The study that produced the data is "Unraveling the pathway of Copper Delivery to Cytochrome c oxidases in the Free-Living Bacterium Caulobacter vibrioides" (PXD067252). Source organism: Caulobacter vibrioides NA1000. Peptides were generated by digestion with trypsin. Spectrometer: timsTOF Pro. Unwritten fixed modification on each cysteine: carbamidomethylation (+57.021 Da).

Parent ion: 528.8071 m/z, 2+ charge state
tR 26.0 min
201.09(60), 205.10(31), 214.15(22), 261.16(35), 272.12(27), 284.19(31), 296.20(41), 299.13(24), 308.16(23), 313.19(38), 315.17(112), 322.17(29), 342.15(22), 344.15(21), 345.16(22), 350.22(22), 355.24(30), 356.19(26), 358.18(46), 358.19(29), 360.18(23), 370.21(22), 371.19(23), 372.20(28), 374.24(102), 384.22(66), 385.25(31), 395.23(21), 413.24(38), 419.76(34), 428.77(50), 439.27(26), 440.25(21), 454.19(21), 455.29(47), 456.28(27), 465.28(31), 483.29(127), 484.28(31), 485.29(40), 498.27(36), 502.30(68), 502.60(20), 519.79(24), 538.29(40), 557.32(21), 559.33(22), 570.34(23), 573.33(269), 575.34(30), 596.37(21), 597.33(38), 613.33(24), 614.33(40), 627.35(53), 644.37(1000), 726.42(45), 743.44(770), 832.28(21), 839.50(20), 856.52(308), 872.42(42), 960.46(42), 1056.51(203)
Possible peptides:
#1 AEIVAAQLNK, probability 99%
Formula: C46H81N13O15; Error: +2.0 ppm; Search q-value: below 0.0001; Taxon: Caulobacter vibrioides; Measured neutral mass: 1055.600 Da; Order taken from the database: A1-E2, N9-K10
Marked peaks: y2 (261.16), y3 (374.24), y4 (502.30), y5 (573.33), y6 (644.37), y7 (743.44), y8 (856.52), y8++ (428.77), b2 (201.09), b4 (413.24), b5 (484.28), y6-NH3 (627.35), y7-NH3 (726.42), y8-NH3 (839.50), b4-H2O (395.23), a4 (385.25), internal AQL (313.19), internal IVAA (355.24), internal QLN (356.19), internal VAAQ (370.21), internal AAQL (384.22)